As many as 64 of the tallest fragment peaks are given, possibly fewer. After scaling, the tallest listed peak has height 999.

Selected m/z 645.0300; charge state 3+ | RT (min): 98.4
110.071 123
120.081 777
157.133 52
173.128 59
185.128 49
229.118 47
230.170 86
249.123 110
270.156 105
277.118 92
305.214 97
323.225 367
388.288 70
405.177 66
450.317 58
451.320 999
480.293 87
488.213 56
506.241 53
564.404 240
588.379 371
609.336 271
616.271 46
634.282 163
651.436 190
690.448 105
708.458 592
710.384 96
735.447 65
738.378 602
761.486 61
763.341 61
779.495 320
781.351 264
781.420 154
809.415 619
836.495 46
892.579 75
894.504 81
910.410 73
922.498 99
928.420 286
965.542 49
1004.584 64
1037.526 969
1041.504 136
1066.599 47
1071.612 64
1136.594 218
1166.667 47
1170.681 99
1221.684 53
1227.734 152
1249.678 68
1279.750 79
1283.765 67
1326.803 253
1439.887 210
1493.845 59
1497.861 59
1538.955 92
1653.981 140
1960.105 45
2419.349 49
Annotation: imm F = 120.081; int LA-CO = 157.133; int LA = 185.128; a2 = 249.123; b2 = 277.118; tag ion = 305.214; b3 = 405.177; y1 = 451.320; y2 = 564.404; b6-H2O = 616.271; b6 = 634.282; y3 = 651.436; y4-H2O = 690.448; y4 = 708.458; y5-H2O = 761.486; b7-H2O = 763.341; y5 = 779.495; b7 = 781.351; y6 = 892.579; b8-H2O = 910.410; b8 = 928.420; b9 = 1041.504
Putative IDs:
  FEQSAAFFLLAGSLK[+304.2071] (confidence 0.99)
Modifications: a TMTpro tag on K15; Precursor mass error: +0.0 ppm; Share of listed intensity explained: 43%; Bonds covered: 11 of 14; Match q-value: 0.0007; Protein: Dmx-like 2 (Dmxl2, F1M3W5); Location: 1722-1736; Protein's organism: Rattus norvegicus; Order not fixed by the main ion series: F1-E2, S4-A6

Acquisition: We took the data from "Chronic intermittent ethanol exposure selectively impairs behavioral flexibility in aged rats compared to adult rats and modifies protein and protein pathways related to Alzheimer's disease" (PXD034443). Source species: Rattus norvegicus. The sample: material: hippocampus; time: young adult (8 weeks old at start); tmt mix: ethanol gavage and water gavage rats; fraction: 15. Enzyme: trypsin. Instrument of acquisition: Q Exactive HF.